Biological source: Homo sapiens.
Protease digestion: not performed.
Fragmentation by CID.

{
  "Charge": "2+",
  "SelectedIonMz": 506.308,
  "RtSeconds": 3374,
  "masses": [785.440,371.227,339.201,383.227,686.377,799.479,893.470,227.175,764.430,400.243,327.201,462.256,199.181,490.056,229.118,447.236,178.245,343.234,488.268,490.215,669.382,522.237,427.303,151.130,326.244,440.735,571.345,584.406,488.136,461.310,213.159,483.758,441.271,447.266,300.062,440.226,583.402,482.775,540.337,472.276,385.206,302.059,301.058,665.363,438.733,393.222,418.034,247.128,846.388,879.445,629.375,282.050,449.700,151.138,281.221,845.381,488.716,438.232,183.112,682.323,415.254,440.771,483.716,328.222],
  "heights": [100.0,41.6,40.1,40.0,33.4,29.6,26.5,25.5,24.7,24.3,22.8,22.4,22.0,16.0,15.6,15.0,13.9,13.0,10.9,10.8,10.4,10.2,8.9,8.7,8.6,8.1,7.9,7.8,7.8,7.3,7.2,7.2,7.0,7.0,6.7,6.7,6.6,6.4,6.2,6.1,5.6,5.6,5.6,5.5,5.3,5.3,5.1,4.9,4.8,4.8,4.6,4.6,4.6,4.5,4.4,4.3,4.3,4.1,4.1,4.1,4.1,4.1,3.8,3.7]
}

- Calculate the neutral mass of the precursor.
  The calculation (m/z − 1.00728) × 2 returns 1010.601 Da.

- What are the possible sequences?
  LLVDVEPKV
Assignment confidence: 0.99

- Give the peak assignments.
  199.181 (a2); 227.175 (b2); 326.244 (b3); 343.234 (y3); 393.222 (y7^2); 441.271 (b4); 472.276 (y4); 540.337 (b5); 571.345 (y5); 669.382 (b6); 686.377 (y6); 785.440 (y7)

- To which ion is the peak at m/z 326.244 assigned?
  The peak at m/z 326.244 is assigned to b3, which represents the first 3 residues (LLV), charge 1+.

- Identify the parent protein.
  Small nuclear ribonucleoprotein Sm D1 (SNRPD1, P62314), residues 79 to 87.

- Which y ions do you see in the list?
  y3, y4, y5, y6 and y7.

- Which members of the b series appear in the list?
  b2, b3, b4, b5 and b6.